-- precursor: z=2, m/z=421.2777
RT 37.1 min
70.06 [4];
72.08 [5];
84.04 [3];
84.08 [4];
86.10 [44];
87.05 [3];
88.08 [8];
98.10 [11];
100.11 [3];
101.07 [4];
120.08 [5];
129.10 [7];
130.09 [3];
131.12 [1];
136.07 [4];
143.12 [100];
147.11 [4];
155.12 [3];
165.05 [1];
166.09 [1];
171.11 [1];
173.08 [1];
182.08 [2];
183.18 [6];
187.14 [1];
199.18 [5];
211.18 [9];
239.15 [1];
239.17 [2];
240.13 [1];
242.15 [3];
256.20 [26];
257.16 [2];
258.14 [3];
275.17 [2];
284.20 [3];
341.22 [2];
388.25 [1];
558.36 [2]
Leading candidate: (cam)-LLGLLQK, 0.70; alternatively something else, 0.30
Observed mass: 840.541 Da
Annotated peaks: 147.11 y1, 275.17 y2, 388.25 y3, 558.36 y5, 171.11 b1, 284.20 b2, 341.22 b3, 129.10 y1-H2O, 130.09 y1-NH3, 257.16 y2-H2O, 258.14 y2-NH3, 143.12 a1, 256.20 a2, 242.15 int LQ, 84.04 Q-NH3 immonium, 84.08 K-NH3 immonium, 86.10 L/I immonium, 101.07 Q immonium

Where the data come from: The proteins underwent trypsin digestion. Fragmentation = HCD.